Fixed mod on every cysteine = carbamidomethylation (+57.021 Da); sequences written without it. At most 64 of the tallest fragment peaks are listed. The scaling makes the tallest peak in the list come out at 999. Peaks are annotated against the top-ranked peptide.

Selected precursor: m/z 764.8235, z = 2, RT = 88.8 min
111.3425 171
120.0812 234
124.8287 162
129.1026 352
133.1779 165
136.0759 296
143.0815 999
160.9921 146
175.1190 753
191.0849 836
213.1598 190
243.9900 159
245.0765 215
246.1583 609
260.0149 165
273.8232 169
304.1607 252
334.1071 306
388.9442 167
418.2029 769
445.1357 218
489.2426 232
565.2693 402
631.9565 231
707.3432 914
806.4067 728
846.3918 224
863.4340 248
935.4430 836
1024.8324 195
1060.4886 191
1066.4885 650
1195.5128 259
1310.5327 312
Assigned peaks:
m/z 175.1190: y1
m/z 304.1607: y2
m/z 418.2029: y3
m/z 565.2693: y4
m/z 806.4067: y6
m/z 935.4430: y7
m/z 1066.4885: y8
m/z 334.1071: b3
m/z 445.1357: b4-H2O
m/z 191.0849: a2
m/z 245.0765: internal DE
m/z 120.0812: imm. F
Peptide call: SMDEMEQLFNER
Posterior probability: 99%
Mods: none
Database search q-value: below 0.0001
From protein: Shikimate kinase (aroK, P37944)
Position in protein: 136-147

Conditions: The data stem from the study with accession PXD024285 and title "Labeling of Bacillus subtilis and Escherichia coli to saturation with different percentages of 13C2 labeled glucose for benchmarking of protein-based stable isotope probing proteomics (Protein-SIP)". Organisms in this study: Escherichia coli and Bacillus subtilis subsp. subtilis 6051-HGW. Conditions of this sample: strain: ATCC 6051; material: cells; medium: Bacillus minimal medium with glucose; treatment: glucose-2-13C labeling; dose: 0% 13C2 glucose (natural abundance). Digestion was done with trypsin. Setup: Q Exactive Plus, HCD.